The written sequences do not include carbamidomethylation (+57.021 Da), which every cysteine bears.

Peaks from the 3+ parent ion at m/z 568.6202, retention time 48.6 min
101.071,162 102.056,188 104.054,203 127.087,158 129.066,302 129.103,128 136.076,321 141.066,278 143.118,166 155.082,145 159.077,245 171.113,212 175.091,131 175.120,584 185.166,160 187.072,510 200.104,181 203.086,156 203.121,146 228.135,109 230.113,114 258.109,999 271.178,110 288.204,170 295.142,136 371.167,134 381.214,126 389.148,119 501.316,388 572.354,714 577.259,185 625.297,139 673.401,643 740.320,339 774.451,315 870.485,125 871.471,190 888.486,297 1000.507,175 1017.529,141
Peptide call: ADAMVAGAENTTANVLR, confident
Theoretical neutral mass: 1702.8308 Da
Precursor mass error: +4.7 ppm
Explained intensity: 76%
Bond coverage: 11 of 16
Source protein: Phosphate acetyltransferase (HMPREF9195_00377, A0AA87NUD3)
Fragment assignments:
m/z 101.07: int(AG-CO)
m/z 102.06: immonium E
m/z 104.05: immonium M
m/z 129.07: int(AG)
m/z 143.12: int(VA-CO)
m/z 159.08: a_2
m/z 171.11: int(VA)
m/z 175.09: int(AM-CO)
m/z 175.12: y_1
m/z 187.07: b_2
m/z 200.10: int(AGA)
m/z 203.09: int(AM)
m/z 228.14: int(VAG)
m/z 230.11: a_3
m/z 258.11: b_3
m/z 271.18: y_2-NH3
m/z 288.20: y_2
m/z 389.15: b_4
m/z 501.32: y_4
m/z 572.35: y_5
m/z 673.40: y_6
m/z 774.45: y_7
m/z 870.49: y_8-H2O
m/z 871.47: y_8-NH3
m/z 888.49: y_8
m/z 1000.51: y_9-NH3
m/z 1017.53: y_9

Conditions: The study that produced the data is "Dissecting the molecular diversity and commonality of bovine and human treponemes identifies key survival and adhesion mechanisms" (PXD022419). Conditions of this sample: organism: Treponema sp. T19; material: cell pellet. Enzymatic digestion was performed using trypsin. Instrument used: Q Exactive.